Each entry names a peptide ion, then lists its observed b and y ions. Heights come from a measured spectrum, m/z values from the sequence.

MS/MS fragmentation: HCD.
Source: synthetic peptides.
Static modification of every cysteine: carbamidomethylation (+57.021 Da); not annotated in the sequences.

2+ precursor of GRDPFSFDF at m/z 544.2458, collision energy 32
• 922.405|100 [b8]
• 166.086|89 [y1]
• 660.310|64 [b6]
• 281.113|60 [y2]
• 573.278|50 [b5]
• 807.378|46 [b7]
• 329.157|27 [b3]
• 214.130|7 [b2]
• 426.210|6 [b4]
• 330.659|4 [b6++]
• 404.193|3 [b7++]
• 428.182|2 [y3]

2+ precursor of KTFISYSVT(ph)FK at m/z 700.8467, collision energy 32
• 926.498|100 [b8]
• 377.218|70 [b3]
• 147.113|54 [y1]
• 294.181|49 [y2]
• 230.150|46 [b2]
• 911.391|46 [y7]
• 490.302|32 [b4]
• 1272.591|24 [y10]
• 1171.543|22 [y9]
• 1024.475|19 [y8]
• 740.398|14 [b6]
• 824.359|14 [y6]
• 827.430|14 [b7]
• 475.195|8 [y3]
• 577.334|8 [b5]
• 661.296|8 [y5]

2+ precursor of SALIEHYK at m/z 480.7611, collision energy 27
• 689.362|100 [y5]
• 401.727|92 [y6++]
• 802.446|83 [y6]
• 576.278|61 [y4]
• 159.076|50 [b2]
• 272.160|40 [b3]
• 437.245|23 [y7++]
• 447.235|19 [y3]
• 310.176|16 [y2]
• 147.113|7 [y1]
• 345.184|5 [y5++]
• 651.346|5 [b6]
• 385.245|4 [b4]
• 814.409|4 [b7]
• 873.483|4 [y7]
• 514.287|2 [b5]

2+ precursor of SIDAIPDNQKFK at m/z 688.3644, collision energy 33
• 876.457|100 [y7]
• 316.150|56 [b3]
• 387.187|53 [b4]
• 201.123|22 [b2]
• 664.378|11 [y5]
• 438.732|10 [y7++]
• 1175.605|10 [y10]
• 989.541|7 [y8]
• 712.351|6 [b7]
• 422.276|5 [y3]
• 1060.579|4 [y9]
• 294.181|3 [y2]
• 500.271|3 [b5]
• 779.405|3 [y6]
• 147.113|2 [y1]
• 550.335|2 [y4]

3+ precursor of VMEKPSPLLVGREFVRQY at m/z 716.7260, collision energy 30
• 830.962|100 [y14++]
• 959.531|17 [y16++]
• 895.010|10 [y15++]
• 231.116|9 [b2]
• 360.159|5 [b3]
• 738.920|4 [y12++]
• 782.436|4 [y13++]
• 1025.051|2 [y17++]
• 182.081|1 [y1]

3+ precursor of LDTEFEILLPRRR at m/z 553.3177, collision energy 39
• 175.119|100 [y1]
• 229.118|36 [b2]
• 600.372|20 [y9++]
• 462.317|14 [y7++]
• 526.838|11 [y8++]
• 715.417|9 [y11++]
• 664.893|7 [y10++]
• 405.775|6 [y6++]
• 772.931|6 [y12++]
• 330.166|5 [b3]
• 584.374|4 [y4]
• 292.691|3 [y4++]
• 349.233|3 [y5++]
• 331.220|2 [y2]

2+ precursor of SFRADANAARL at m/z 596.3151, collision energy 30
• 615.357|100 [y6]
• 577.273|96 [b5]
• 530.768|49 [b10++]
• 801.421|45 [y8]
• 235.108|24 [b2]
• 391.209|23 [b3]
• 730.384|22 [y7]
• 904.427|21 [b9]
• 132.102|16 [y1]
• 833.390|15 [b8]
• 430.277|13 [y4]
• 479.265|13 [y9++]
• 417.199|11 [b8++]
• 762.353|10 [b7]
• 544.320|9 [y5]
• 359.240|6 [y3]

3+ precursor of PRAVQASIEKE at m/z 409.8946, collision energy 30
• 424.267|100 [b4]
• 276.155|78 [y2]
• 552.325|63 [b5]
• 276.666|57 [b5++]
• 405.198|57 [y3]
• 605.314|50 [y5]
• 676.351|39 [y6]
• 254.161|31 [b2]
• 325.198|31 [b3]
• 518.282|30 [y4]
• 623.362|27 [b6]
• 212.637|18 [b4++]
• 148.060|16 [y1]
• 710.394|13 [b7]
• 163.103|8 [b3++]
• 259.645|7 [y4++]
• 312.185|7 [b6++]
• 303.161|3 [y5++]

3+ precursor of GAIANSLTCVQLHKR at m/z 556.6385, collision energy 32
• 713.883|100 [y12++]
• 678.364|71 [y11++]
• 1041.562|47 [y8]
• 621.343|38 [y10++]
• 242.150|34 [b3]
• 521.285|30 [y8++]
• 940.515|24 [y7]
• 577.827|22 [y9++]
• 681.415|21 [y5]
• 770.425|18 [y13++]
• 780.484|16 [y6]
• 175.119|15 [y1]
• 440.273|13 [y3]
• 303.214|11 [y2]
• 553.357|11 [y4]
• 313.187|5 [b4]
• 129.066|3 [b2]

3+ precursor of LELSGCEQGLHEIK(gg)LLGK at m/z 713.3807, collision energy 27
• 948.504|100 [y16++]
• 891.962|75 [y15++]
• 243.134|51 [b2]
• 848.446|37 [y14++]
• 1013.025|16 [y17++]
• 819.935|7 [y13++]
• 356.218|6 [b3]
• 204.134|5 [y2]
• 317.218|5 [y3]
• 739.920|5 [y12++]
• 672.440|4 [y5]
• 1051.626|4 [y8]
• 147.113|3 [y1]
• 430.302|3 [y4]
• 675.399|3 [y11++]
• 914.567|3 [y7]
• 1221.731|3 [y10]
• 443.250|2 [b4]
• 526.317|2 [y8++]
• 611.369|2 [y10++]
• 785.524|2 [y6]
• 1466.694|2 [b13]
• 1224.568|1 [b11]
• 1353.610|1 [b12]

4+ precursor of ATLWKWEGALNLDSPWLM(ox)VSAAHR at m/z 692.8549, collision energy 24
• 806.899|100 [y14++]
• 592.306|69 [y10++]
• 635.833|69 [b11++]
• 749.888|54 [b13++]
• 828.414|38 [y21+++]
• 1043.531|38 [b9]
• 541.284|31 [y5]
• 173.092|23 [b2]
• 692.375|23 [b12++]
• 787.388|23 [y7]
• 863.441|23 [y15++]
• 866.109|23 [y22+++]
• 472.255|15 [b4]
• 522.269|15 [b9++]
• 578.811|15 [b10++]
• 640.353|15 [y6]
• 900.472|15 [y8]
• 915.472|15 [b7]
• 927.470|15 [y17++]
• 1270.658|15 [b11]
• 175.119|8 [y1]
• 312.178|8 [y2]
• 766.388|8 [y20+++]
• 793.404|8 [b14++]
• 1086.551|8 [y9]
• 1156.615|8 [b10]